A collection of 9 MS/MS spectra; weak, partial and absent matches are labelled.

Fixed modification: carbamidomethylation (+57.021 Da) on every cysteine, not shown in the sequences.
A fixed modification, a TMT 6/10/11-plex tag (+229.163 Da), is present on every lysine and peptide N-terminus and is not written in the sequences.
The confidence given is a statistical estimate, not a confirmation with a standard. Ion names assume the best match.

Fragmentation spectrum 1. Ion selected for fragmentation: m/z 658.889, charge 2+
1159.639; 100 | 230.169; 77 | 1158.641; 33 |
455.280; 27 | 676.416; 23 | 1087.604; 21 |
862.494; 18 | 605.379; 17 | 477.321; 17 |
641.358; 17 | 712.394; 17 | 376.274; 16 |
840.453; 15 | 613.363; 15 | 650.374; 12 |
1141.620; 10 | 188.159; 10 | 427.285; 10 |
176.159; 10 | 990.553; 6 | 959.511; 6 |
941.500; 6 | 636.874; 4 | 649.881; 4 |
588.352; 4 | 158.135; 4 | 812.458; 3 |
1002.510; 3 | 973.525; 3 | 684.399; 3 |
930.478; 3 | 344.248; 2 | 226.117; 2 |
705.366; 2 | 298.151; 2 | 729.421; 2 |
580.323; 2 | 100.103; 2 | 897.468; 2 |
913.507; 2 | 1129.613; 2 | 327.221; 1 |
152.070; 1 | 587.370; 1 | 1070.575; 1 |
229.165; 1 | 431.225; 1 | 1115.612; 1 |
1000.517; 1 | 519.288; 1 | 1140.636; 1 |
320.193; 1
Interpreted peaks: 376.274 = y1; 477.321 = y2; 605.379 = y3; 676.416 = y4; 862.494 = y5; 990.553 = y6; 327.221 = b1; 455.280 = b2; 641.358 = b3; 712.394 = b4; 840.453 = b5; 941.500 = b6; 587.370 = y3-H2O; 588.352 = y3-NH3; 973.525 = y6-NH3; 427.285 = a2; 613.363 = a3; 684.399 = a4; 812.458 = a5; 913.507 = a6; 649.881 = prec-H2O++; 650.374 = prec-NH3++; 230.169 = intact tag
ID: PQWAQTK
Est. probability: 0.99
Mods: only the fixed ones; Bond coverage: 6 of 6

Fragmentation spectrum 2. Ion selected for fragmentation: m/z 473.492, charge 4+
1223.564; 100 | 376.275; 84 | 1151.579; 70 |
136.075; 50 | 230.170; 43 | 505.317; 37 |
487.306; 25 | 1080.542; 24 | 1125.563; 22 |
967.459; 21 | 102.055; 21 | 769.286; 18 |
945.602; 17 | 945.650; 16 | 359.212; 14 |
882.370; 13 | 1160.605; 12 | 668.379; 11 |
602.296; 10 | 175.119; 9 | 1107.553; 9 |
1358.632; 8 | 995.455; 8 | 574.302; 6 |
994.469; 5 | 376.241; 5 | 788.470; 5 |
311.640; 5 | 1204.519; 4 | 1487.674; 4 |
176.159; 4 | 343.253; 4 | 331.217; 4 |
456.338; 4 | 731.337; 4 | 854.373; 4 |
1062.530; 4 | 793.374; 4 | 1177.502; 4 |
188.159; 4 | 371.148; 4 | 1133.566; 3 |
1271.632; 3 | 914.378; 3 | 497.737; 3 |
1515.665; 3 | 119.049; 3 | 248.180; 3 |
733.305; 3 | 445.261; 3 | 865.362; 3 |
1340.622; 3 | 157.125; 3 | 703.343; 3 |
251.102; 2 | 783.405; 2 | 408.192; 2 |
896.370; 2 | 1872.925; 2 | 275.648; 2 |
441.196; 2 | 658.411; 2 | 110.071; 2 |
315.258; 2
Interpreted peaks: 376.275 = y1; 505.317 = y2; 668.379 = y3; 783.405 = y4; 359.212 = b1; 602.296 = b3; 769.286 = b4; 882.370 = b5; 995.455 = b6; 1223.564 = b8; 1515.665 = b10; 487.306 = y2-H2O; 1271.632 = y8-H2O; 331.217 = a1; 445.261 = a2; 574.302 = a3; 854.373 = a5; 967.459 = a6; 1487.674 = a10; 102.055 = immonium E; 136.075 = immonium Y; 230.170 = intact tag
ID: ENEELIIDYEK and a calcium ion in place of two protons (+37.947 Da), position not fixed by the fragments
Est. probability: 0.90

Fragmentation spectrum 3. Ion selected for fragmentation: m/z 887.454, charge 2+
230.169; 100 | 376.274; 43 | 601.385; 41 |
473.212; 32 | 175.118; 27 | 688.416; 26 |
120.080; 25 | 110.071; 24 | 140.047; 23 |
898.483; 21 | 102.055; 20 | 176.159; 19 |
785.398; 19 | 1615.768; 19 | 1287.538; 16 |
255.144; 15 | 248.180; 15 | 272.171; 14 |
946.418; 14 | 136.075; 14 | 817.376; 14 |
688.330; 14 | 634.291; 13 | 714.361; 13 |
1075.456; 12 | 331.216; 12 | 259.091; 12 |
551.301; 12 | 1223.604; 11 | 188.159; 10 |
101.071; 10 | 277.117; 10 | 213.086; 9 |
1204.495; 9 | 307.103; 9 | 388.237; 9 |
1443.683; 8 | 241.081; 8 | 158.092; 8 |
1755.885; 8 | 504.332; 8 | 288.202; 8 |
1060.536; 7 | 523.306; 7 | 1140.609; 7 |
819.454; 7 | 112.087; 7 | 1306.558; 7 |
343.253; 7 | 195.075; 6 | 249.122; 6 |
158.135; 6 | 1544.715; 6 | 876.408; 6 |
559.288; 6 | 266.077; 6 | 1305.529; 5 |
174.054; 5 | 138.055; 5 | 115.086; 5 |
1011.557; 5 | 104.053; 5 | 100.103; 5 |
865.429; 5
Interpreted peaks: 175.118 = y1; 272.171 = y2; 634.291 = y5; 1060.536 = y9; 1223.604 = y10; 1443.683 = y12; 331.216 = b1; 388.237 = b2; 551.301 = b3; 714.361 = b4; 785.398 = b5; 898.483 = b6; 1011.557 = b7; 1140.609 = b8; 158.092 = y1-NH3; 255.144 = y2-NH3; 473.212 = y3-NH3; 523.306 = a3; 102.055 = immonium E; 112.087 = immonium R-NH3; 136.075 = immonium Y; 230.169 = intact tag
ID: TGYYALIEGSW[+31.9898]PR
Est. probability: 0.90
Mods: dioxidation on W11; Bond coverage: 10 of 12

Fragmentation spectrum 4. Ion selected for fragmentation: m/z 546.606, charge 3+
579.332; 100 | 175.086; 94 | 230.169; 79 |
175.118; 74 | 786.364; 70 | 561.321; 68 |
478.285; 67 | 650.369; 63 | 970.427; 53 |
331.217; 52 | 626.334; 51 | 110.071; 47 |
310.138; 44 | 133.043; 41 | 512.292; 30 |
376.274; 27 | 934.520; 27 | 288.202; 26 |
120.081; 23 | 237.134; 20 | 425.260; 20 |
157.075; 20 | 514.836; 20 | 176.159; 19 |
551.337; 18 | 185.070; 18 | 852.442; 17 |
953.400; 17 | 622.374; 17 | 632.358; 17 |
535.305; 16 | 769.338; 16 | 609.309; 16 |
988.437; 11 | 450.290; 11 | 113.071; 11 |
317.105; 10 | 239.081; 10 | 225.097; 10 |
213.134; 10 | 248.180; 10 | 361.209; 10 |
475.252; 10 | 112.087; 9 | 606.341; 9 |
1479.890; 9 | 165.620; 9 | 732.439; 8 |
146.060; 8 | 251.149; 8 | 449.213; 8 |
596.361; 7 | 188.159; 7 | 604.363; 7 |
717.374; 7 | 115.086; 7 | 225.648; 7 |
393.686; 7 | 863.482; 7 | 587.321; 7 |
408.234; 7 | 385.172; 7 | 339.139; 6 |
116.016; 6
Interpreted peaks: 175.118 = y1; 288.202 = y2; 425.260 = y3; 213.134 = y3++; 512.292 = y4; 626.334 = y5; 786.364 = y6; 393.686 = y6++; 988.437 = y7; 331.217 = b1; 478.285 = b2; 579.332 = b3; 650.369 = b4; 852.442 = b5; 408.234 = y3-NH3; 609.309 = y5-NH3; 769.338 = y6-NH3; 385.172 = y6-NH3++; 970.427 = y7-H2O; 561.321 = b3-H2O; 632.358 = b4-H2O; 450.290 = a2; 551.337 = a3; 622.374 = a4; 225.097 = int. SH; 251.149 = int. HL; 339.139 = int. NSH; 110.071 = immonium H; 112.087 = immonium R-NH3; 120.081 = immonium F; 133.043 = immonium C(cam); 230.169 = intact tag
ID: TFTAW[+15.9949]CNSHLR
Est. probability: 0.90
Mods: oxidation on W5; Bond coverage: 10 of 10

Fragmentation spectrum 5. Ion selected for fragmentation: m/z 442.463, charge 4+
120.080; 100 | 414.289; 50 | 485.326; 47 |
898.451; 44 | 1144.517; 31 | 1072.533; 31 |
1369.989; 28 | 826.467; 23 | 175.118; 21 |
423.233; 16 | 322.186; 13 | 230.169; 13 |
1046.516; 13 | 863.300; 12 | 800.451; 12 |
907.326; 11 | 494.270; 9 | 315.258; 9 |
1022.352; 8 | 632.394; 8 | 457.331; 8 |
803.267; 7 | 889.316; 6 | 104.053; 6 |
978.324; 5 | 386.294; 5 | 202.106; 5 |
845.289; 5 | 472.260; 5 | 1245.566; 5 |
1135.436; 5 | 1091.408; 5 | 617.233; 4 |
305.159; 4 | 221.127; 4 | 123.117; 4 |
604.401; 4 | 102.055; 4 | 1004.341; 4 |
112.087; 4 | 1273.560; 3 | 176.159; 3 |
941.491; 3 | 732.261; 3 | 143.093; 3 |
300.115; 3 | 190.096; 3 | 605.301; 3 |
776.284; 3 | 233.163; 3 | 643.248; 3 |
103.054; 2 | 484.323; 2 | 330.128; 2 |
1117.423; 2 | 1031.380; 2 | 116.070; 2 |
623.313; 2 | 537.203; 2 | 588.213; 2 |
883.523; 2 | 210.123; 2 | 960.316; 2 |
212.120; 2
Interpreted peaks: 175.118 = y1; 322.186 = y2; 423.233 = y3; 212.120 = y3++; 494.270 = y4; 623.313 = y5; 776.284 = y6; 907.326 = y7; 1022.352 = y8; 1135.436 = y9; 414.289 = b2; 485.326 = b3; 632.394 = b4; 1144.517 = b8; 1273.560 = b9; 305.159 = y2-NH3; 605.301 = y5-H2O; 889.316 = y7-H2O; 1004.341 = y8-H2O; 1117.423 = y9-H2O; 315.258 = a1; 386.294 = a2; 457.331 = a3; 604.401 = a4; 1245.566 = a9; 102.055 = immonium E; 104.053 = immonium M; 112.087 = immonium R-NH3; 120.080 = immonium F; 230.169 = intact tag
ID: LAAFLDMDEATFR with a calcium ion in place of two protons (+37.947 Da) (unlocalised)
Est. probability: 0.90

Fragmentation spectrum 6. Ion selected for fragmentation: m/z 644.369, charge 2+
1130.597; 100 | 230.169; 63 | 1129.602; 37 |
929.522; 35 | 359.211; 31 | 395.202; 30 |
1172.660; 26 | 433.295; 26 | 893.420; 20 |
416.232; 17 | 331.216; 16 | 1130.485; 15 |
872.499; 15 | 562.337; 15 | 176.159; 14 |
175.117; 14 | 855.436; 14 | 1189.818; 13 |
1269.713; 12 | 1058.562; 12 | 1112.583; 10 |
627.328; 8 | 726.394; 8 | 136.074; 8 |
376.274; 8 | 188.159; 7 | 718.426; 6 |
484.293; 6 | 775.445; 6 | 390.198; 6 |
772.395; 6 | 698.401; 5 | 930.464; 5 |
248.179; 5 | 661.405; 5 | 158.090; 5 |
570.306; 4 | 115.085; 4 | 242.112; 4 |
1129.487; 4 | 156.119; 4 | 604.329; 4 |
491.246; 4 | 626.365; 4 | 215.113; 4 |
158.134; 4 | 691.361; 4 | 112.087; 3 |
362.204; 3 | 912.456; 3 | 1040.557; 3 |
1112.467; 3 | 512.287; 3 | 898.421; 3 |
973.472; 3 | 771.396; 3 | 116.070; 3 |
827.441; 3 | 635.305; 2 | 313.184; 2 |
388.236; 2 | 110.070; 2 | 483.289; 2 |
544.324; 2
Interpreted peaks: 376.274 = y1; 433.295 = y2; 562.337 = y3; 661.405 = y4; 718.426 = y5; 775.445 = y6; 872.499 = y7; 929.522 = y8; 359.211 = b1; 416.232 = b2; 570.306 = b4; 627.328 = b5; 726.394 = b6; 855.436 = b7; 912.456 = b8; 544.324 = y3-H2O; 331.216 = a1; 698.401 = a6; 827.441 = a7; 230.169 = intact tag
ID: EGPGGVEGK
Est. probability: 0.99
Mods: only the fixed ones; Bond coverage: 8 of 8

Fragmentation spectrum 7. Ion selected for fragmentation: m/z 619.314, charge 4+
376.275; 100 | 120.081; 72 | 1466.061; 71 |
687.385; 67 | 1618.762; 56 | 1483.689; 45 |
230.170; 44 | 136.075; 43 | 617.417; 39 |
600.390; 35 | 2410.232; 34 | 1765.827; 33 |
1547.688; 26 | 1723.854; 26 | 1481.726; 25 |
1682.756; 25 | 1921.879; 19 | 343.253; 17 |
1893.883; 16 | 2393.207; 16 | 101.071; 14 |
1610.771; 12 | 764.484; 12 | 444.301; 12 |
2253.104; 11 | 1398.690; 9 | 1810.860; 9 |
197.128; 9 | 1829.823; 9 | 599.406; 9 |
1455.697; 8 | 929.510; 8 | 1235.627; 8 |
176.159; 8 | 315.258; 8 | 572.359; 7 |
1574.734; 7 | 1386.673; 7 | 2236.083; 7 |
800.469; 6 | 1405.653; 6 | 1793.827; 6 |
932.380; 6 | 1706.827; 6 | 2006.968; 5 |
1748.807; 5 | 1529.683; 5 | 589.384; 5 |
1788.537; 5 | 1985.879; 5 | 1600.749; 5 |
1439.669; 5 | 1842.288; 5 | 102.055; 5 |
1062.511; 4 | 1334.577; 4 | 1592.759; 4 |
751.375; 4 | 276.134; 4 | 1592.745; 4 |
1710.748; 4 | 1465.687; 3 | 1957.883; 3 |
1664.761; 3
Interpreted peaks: none
ID: no peptide assigned

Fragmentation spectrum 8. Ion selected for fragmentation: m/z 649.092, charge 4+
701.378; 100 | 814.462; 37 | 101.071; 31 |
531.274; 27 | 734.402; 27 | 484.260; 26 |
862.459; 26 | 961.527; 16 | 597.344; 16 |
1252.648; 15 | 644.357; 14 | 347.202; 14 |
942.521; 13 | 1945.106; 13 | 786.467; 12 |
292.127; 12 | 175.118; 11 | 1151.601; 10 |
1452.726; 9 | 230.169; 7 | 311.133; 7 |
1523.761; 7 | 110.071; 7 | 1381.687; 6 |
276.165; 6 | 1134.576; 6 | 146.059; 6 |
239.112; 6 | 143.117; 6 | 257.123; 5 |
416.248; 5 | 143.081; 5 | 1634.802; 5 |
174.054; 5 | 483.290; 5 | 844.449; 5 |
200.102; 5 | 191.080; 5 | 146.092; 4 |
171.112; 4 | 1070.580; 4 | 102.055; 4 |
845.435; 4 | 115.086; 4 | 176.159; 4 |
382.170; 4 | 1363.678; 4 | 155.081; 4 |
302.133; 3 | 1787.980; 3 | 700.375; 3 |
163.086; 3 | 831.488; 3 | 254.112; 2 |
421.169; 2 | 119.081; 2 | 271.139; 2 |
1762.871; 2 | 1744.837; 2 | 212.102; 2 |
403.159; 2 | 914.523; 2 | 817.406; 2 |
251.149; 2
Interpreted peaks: 175.118 = y1; 276.165 = y2; 347.202 = y3; 484.260 = y4; 597.344 = y5; 734.402 = y6; 862.459 = y7; 961.527 = y8; 1151.601 = y9; 1252.648 = y10; 1381.687 = y11; 1452.726 = y12; 1523.761 = y13; 416.248 = b1; 531.274 = b2; 644.357 = b3; 701.378 = b4; 814.462 = b5; 942.521 = b6; 1070.580 = b7; 844.449 = y7-H2O; 845.435 = y7-NH3; 1134.576 = y9-NH3; 1363.678 = y11-H2O; 1634.802 = y14-NH3; 817.406 = y14-H2O++; 786.467 = a5; 914.523 = a6; 115.086 = int. AA-CO; 143.081 = int. AA; 143.117 = int. LG-CO; 171.112 = int. LG; 200.102 = int. QA; 251.149 = int. HL; 257.123 = int. QQ; 271.139 = int. QAA; 292.127 = int. TW[+3.9949]; 302.133 = int. AET; 403.159 = int. ETW[+3.9949]-H2O; 421.169 = int. ETW[+3.9949]; 101.071 = immonium Q; 102.055 = immonium E; 110.071 = immonium H; 230.169 = intact tag
ID: WDLGLQQAAETW[+3.9949]VQHLHATR
Est. probability: 0.90
Mods: oxidation to kynurenine on W12; Bond coverage: 19 of 19

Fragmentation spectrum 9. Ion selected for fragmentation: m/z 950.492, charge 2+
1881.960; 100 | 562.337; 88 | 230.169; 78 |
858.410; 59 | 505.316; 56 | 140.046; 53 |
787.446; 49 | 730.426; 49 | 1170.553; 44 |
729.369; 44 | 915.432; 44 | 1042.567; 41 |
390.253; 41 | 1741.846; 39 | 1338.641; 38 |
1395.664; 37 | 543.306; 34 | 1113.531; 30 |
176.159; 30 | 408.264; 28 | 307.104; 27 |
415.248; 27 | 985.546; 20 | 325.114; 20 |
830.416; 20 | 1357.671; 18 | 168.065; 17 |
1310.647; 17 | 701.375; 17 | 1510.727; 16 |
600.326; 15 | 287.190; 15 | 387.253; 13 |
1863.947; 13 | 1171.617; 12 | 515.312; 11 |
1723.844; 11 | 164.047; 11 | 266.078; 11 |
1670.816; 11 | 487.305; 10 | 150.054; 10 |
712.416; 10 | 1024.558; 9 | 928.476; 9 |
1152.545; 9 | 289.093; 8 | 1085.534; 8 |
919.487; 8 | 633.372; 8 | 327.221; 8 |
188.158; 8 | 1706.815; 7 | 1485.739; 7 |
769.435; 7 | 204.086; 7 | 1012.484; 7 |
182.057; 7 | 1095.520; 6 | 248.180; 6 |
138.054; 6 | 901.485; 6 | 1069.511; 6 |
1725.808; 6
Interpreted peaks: none
ID: no confident match

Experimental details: Sampled organism(s): Nematostella vectensis. The digesting enzyme was trypsin. Data acquired on Q Exactive.